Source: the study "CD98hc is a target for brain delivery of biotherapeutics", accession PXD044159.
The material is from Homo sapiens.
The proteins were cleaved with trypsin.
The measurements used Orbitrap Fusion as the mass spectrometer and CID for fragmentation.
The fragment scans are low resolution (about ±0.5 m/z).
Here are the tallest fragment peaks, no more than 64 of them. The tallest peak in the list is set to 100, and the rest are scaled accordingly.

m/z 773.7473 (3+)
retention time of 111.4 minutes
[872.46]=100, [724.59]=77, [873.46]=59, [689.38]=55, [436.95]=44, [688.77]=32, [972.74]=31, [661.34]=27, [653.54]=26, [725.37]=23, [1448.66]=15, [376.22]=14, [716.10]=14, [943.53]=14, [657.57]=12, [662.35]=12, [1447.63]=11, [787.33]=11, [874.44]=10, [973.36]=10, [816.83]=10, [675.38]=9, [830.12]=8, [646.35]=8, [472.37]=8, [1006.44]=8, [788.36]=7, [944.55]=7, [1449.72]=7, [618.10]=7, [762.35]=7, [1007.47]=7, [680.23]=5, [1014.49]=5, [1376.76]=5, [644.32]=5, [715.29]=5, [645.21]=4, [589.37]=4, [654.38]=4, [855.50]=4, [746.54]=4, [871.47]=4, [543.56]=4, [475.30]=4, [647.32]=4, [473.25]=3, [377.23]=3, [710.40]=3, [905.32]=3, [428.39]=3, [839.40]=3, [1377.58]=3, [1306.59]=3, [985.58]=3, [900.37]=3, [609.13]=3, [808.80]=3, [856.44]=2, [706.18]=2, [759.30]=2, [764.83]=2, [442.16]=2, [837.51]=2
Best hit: [TMT6plex]-GGGFLPM[Oxidation]TPMAAAPEGNVK[TMT6plex], 90% or [TMT6plex]-GGGFLPMTPM[Oxidation]AAAPEGNVK[TMT6plex], 5%
The site of the modification is ambiguous.
Chemical formula: C97[13C]8H169N23[15N]2O29S2 | Theoretical neutral mass: 2318.2169 Da | Intensity explained: 68% | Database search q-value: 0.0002 | Protein: Inositol 1,4,5-trisphosphate-gated calcium channel ITPR1 (ITPR1, Q14643) | Residues: 948-966 | Organism: Homo sapiens | Measured neutral mass: 2318.220 Da
Explained peaks, assuming the first: 376.22 (y1), 377.23 (y1 isotope), 436.95 (y6++), 472.37 (y7++), 475.30 (y2), 589.37 (y3), 646.35 (y4), 647.32 (y4 isotope), 653.54 (b11++), 657.57 (y11++), 661.34 (b5), 662.35 (b5 isotope), 688.77 (b12++), 715.29 (b13-H2O++), 724.59 (b13++), 830.12 (y14++), 837.51 (b15++), 855.50 (y6-NH3), 856.44 (y6-NH3 isotope), 872.46 (y6), 873.46 (y6 isotope), 905.32 (b7), 943.53 (y7), 944.55 (y7 isotope), 972.74 (b18++), 1006.44 (b8), 1014.49 (y8), 1376.76 (b12), 1377.58 (b12 isotope), 1447.63 (b13)